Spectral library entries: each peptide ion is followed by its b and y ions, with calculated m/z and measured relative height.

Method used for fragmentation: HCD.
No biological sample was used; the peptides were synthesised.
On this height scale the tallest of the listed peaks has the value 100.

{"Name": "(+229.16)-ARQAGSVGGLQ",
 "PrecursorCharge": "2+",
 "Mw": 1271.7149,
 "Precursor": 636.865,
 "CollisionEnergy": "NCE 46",
 "mass": [147.076,260.160,457.308,478.777,507.288,713.426,800.458,956.547,1013.569],
 "abundance": [100,10,15,32,23,11,19,19,35],
 "ann": ["y1","y2","b2","b8²⁺","b9²⁺","b5","b6","b8","b9"]}

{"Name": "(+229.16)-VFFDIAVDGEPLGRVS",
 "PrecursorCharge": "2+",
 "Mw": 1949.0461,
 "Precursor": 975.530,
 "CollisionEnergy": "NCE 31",
 "mass": [329.239,418.241,476.307,623.375,628.378,738.402,814.442,851.486,873.475,922.524,923.009,929.469,1021.592,1028.537,1099.574,1136.619,1193.640,1212.658,1322.683,1327.685,1474.754,1621.822],
 "abundance": [57,6,25,15,50,67,100,17,19,17,12,11,10,7,12,41,2,20,14,4,3,7],
 "ann": ["b1","y4","b2","b3","y6","b4","y8","b5","b14²⁺","b6","b15²⁺","y9","b7","y10","y11","b8","b9","y12","b10","y13","y14","y15"]}

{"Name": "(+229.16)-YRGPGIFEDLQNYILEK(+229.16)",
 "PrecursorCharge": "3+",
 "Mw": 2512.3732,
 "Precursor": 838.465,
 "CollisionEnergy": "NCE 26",
 "mass": [275.171,309.705,366.247,376.276,393.234,437.261,447.779,504.800,505.318,510.795,549.335,568.829,575.316,606.356,618.402,625.371,632.830,689.372,731.486,753.401,810.423,820.940,873.514,891.954,894.550,948.496,983.030,1005.038,1008.593,1020.583,1061.081,1069.560,1136.651,1149.625,1249.735,1264.652,1377.736,1619.838],
 "abundance": [1,1,1,29,1,3,1,1,42,3,2,4,13,1,84,1,93,20,55,55,73,2,3,100,23,78,3,31,24,2,3,19,8,2,18,5,4,1],
 "ann": ["b2²⁺","y3²⁺","y4²⁺","y1","b1","b6²⁺","y5²⁺","y6²⁺","y2","b7²⁺","b2","y7²⁺","b8²⁺","b3","y3","y8²⁺","b9²⁺","b10²⁺","y4","b11²⁺","b12²⁺","y11²⁺","b6","b13²⁺","y5","b14²⁺","y15²⁺","b15²⁺","y6","b7","y16²⁺","b16²⁺","y7","b8","y8","b9","b10","b12"]}

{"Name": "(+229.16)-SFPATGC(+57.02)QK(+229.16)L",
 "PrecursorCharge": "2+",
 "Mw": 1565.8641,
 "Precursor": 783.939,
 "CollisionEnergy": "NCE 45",
 "mass": [317.202,464.271,489.360,561.323,617.418,632.361,733.408,777.449,790.430,834.471,935.518,950.460,1006.555,1103.608],
 "abundance": [100,40,14,3,7,9,6,5,3,7,9,4,4,7],
 "ann": ["b1","b2","y2","b3","y3","b4","b5","y4","b6","y5","y6","b7","y7","y8"]}

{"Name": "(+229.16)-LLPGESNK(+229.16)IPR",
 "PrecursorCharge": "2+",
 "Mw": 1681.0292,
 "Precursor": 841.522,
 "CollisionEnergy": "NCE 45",
 "mass": [175.119,272.172,343.254,385.256,456.338,472.298,613.856,649.398,739.455,742.514,826.487,856.557,940.530,943.589,1129.653,1226.705,1339.790],
 "abundance": [12,21,100,4,24,4,2,2,3,4,1,1,2,8,2,15,2],
 "ann": ["y1","y2","b1","y3","b2","y6²⁺","y9²⁺","b8²⁺","b5","y4","b6","y5","b7","y6","y8","y9","y10"]}

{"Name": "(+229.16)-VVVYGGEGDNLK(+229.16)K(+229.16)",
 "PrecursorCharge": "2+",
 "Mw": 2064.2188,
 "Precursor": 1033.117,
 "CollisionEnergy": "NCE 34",
 "mass": [329.239,376.276,428.307,527.375,566.858,688.401,690.439,733.534,747.460,769.933,804.482,819.467,845.482,846.618,869.001,933.524,960.661,990.546,1075.688,1105.573,1132.709,1219.616,1261.752,1318.773,1332.700,1375.795,1538.858,1637.926,1689.958,1736.995],
 "abundance": [87,38,100,59,3,7,23,25,8,6,7,6,7,11,7,9,44,4,4,18,17,9,6,10,6,29,32,18,3,15],
 "ann": ["b1","y1","b2","b3","y6²⁺","y9²⁺","b4","y2","b5","y10²⁺","b6","y11²⁺","b12²⁺","y3","y12²⁺","b7","y4","b8","y5","b9","y6","b10","y7","y8","b11","y9","y10","y11","b12","y12"]}